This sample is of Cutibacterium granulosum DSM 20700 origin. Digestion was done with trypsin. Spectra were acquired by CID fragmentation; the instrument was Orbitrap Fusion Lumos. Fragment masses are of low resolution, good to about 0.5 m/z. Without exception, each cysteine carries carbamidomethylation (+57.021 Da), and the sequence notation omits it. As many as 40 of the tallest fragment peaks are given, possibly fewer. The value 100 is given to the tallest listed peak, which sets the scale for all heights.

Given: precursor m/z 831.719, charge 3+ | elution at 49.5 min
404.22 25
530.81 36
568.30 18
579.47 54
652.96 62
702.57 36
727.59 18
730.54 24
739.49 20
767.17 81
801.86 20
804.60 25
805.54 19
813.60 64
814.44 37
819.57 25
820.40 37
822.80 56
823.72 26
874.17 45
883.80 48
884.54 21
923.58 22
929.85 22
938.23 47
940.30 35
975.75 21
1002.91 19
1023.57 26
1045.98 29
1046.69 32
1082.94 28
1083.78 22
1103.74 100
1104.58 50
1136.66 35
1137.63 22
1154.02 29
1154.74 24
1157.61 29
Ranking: {"WTDSEQTIEVFPHNTNTGNFR": "firm, 99%"}
Chemical formula: C109H157N31O37 | Theoretical neutral mass: 2492.1357 Da | Share of listed intensity explained: 44% | Bond coverage: 12 of 20 | Protein match: DUF5979 domain-containing protein (L860_05800, A0A9X5LTV4) | Measured neutral mass: 2492.135 Da
Assigned peaks:
- y9^2, 530.81
- y10^2, 579.47
- y11^2, 652.96
- y12^2, 702.57
- y13^2, 767.17
- y15^2, 874.17
- b15-18^2, 884.54
- y8, 923.58
- y16^2, 938.23
- y17^2, 1002.91
- y18^2, 1045.98
- y19^2, 1103.74
- y20^2, 1154.02
- y10, 1157.61